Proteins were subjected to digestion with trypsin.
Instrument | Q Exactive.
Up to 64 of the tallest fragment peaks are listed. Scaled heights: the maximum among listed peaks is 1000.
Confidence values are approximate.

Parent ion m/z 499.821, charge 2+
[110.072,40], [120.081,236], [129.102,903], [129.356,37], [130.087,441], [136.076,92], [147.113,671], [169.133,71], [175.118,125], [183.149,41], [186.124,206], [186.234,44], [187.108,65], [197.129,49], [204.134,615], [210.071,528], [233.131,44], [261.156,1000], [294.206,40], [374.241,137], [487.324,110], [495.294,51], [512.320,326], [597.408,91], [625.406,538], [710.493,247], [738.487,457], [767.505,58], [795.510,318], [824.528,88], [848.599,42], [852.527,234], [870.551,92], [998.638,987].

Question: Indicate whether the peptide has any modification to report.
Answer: No reportable modification.

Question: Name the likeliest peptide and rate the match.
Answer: RLIELLGGK - 0.99

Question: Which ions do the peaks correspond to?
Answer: 261.156 is y3, 998.638 is p, 129.102 is y1-H2O, 147.113 is y1, 204.134 is y2, 625.406 is b5, 738.487 is b6, 130.087 is y1-NH3, 512.320 is b4, 795.510 is b7, 710.493 is a6, 852.527 is b8, 186.124 is y2-H2O, 374.241 is y4, 487.324 is y5, 597.408 is a5, 824.528 is y8-H2O, 187.108 is y2-NH3, 495.294 is b4-NH3